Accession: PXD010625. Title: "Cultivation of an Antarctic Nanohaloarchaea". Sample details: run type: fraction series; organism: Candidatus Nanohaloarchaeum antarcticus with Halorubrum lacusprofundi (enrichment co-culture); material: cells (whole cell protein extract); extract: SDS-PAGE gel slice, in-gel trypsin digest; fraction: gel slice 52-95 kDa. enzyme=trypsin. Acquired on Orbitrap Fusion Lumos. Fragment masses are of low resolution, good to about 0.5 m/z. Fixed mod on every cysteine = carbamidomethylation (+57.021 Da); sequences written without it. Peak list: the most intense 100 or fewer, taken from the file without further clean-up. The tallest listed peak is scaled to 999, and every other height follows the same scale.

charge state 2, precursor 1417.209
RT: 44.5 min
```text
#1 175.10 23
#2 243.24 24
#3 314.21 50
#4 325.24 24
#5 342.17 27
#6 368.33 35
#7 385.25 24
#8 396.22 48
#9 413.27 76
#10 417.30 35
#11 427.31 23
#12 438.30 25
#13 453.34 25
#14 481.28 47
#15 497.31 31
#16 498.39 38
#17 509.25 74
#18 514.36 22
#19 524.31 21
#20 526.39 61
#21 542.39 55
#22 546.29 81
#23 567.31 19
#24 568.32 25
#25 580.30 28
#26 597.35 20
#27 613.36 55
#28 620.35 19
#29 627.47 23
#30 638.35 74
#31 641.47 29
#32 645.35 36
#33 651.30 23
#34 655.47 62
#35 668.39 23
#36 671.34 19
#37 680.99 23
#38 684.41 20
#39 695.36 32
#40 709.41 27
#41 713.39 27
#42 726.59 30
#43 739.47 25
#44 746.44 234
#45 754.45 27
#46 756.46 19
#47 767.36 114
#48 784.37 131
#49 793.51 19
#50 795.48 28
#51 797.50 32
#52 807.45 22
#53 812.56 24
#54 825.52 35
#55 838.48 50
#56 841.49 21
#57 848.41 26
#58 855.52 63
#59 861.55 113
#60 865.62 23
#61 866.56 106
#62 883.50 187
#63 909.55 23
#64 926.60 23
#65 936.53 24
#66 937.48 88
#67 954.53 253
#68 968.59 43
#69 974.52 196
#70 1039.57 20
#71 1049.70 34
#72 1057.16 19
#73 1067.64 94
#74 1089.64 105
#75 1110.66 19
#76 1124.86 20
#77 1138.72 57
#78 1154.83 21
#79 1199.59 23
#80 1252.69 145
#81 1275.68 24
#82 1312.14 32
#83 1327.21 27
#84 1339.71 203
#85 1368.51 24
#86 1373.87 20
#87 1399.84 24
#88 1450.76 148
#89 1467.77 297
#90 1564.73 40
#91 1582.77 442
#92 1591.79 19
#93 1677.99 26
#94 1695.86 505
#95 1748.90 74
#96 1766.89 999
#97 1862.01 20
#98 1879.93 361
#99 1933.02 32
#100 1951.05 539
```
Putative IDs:
1) AGNVALEEVAIALDQSYDIDTVELER: confident, 99%
Share of listed intensity explained: 82% | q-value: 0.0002 | Precursor neutral mass: 2832.403 Da
Peak labels: 175.10 = y1; 243.24 = b3; 314.21 = a4; 325.24 = b4-NH3; 342.17 = b4; 385.25 = a5; 396.22 = b5-NH3; 413.27 = b5; 417.30 = y3; 498.39 = a6; 509.25 = b6-NH3; 526.39 = b6; 546.29 = y4; 638.35 = b7-NH3; 645.35 = y5; 655.47 = b7; 746.44 = y6; 756.46 = a8; 767.36 = b8-NH3; 784.37 = b8; 848.41 = y14 2+; 855.52 = a9; 861.55 = y7; 865.62 = b9-H2O; 866.56 = b9-NH3; 883.50 = b9; 926.60 = a10; 936.53 = b10-H2O; 937.48 = b10-NH3; 954.53 = b10; 974.52 = y8; 1049.70 = b11-H2O; 1067.64 = b11; 1089.64 = y9; 1110.66 = a12; 1138.72 = b12; 1252.69 = y10; 1339.71 = y11; 1450.76 = y12-NH3; 1467.77 = y12; 1564.73 = y13-H2O; 1582.77 = y13; 1695.86 = y14; 1748.90 = y15-H2O; 1766.89 = y15; 1862.01 = y16-H2O; 1879.93 = y16; 1933.02 = y17-H2O; 1951.05 = y17